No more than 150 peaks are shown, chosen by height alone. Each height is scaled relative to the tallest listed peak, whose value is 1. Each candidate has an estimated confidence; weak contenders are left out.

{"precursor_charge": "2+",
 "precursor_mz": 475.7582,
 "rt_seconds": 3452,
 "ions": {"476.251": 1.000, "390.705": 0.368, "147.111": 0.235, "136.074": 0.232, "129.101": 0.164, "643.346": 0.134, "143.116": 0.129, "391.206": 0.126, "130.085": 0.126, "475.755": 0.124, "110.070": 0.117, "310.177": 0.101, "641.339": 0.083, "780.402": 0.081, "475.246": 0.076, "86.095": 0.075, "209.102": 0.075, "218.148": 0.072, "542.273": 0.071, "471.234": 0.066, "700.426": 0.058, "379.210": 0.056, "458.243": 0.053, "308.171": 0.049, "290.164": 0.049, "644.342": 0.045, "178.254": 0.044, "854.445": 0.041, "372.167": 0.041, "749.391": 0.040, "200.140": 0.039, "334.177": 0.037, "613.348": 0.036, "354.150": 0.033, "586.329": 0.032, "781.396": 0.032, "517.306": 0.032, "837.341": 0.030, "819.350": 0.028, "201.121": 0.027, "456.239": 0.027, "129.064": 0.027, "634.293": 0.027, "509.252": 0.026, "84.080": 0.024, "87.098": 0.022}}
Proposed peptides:
  GIHAYVYK, 99%
Elemental formula: C46H67N11O11
Calculated monoisotopic mass: 949.5022 Da
Intensity explained: 59%
Bonds covered: 6 of 7
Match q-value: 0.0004
Measured neutral mass: 949.502 Da
Order not fixed by the main ion series: G1-I2
Assigned peaks:
ion	m/z
K-NH3 immonium	84.08
L/I immonium	86.10
H immonium	110.07
y1-H2O	129.10
y1-NH3	130.09
Y immonium	136.07
a2	143.12
y1	147.11
internal-HA	209.10
b3-H2O	290.16
b3	308.17
y2	310.18
internal-AYV	334.18
internal-HAY	372.17
b4	379.21
y6^2	390.71
y6^2 M+1	391.21
internal-HAYV	471.23
p^2	475.76
b5	542.27
a6	613.35
b6	641.34
y5	643.35
y6	780.40

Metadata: The sample: organism: Saccharomyces cerevisiae. Enzyme: trypsin. MS2 fragmentation method: HCD.